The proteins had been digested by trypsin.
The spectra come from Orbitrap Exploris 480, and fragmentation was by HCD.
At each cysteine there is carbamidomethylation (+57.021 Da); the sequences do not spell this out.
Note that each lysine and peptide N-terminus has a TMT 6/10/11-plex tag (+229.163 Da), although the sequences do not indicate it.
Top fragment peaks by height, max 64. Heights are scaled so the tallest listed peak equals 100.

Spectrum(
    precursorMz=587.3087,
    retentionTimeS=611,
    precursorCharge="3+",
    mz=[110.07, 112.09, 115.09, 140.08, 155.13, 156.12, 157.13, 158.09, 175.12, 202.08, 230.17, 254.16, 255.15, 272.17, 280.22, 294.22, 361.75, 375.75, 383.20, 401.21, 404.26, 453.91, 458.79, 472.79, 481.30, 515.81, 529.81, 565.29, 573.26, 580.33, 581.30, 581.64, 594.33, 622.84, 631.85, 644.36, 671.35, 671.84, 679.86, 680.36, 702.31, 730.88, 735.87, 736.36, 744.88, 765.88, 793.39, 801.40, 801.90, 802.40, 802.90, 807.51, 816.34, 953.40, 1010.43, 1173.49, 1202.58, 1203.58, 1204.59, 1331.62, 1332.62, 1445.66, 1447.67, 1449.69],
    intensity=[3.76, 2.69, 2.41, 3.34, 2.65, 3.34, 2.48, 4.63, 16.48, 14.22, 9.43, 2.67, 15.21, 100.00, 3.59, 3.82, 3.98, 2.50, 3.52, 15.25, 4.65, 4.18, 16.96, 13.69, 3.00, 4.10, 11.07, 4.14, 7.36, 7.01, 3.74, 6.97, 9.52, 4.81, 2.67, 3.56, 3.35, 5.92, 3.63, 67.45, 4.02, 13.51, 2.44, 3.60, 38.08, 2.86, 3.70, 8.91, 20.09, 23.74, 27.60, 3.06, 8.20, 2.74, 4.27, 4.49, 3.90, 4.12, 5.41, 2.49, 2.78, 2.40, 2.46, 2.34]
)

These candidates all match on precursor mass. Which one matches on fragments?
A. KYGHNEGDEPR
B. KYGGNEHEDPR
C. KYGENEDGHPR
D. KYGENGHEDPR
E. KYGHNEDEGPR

Answer A: KYGHNEGDEPR. The number of matched b and y ions is 19 for A, 11 for B, 10 for C, 11 for D and 16 for E.

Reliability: confident, 99%
Ions assigned: {"110.07": "imm(H)", "112.09": "imm(R-NH3)", "158.09": "y1-NH3", "175.12": "y1", "230.17": "cleaved tag", "254.16": "y2-H2O", "255.15": "y2-NH3", "272.17": "y2", "294.22": "b1++", "375.75": "b2++", "383.20": "y3-H2O", "401.21": "y3", "404.26": "b3++", "472.79": "b4++", "529.81": "b5++", "573.26": "y5", "581.30": "precursor-H2O+++", "581.64": "precursor-NH3+++", "594.33": "b6++", "622.84": "b7++", "671.35": "b8-H2O++", "671.84": "b8-NH3++", "680.36": "b8++", "702.31": "y6", "735.87": "b9-H2O++", "736.36": "b9-NH3++", "744.88": "b9++", "807.51": "b3", "816.34": "y7", "953.40": "y8", "1010.43": "y9", "1173.49": "y10"}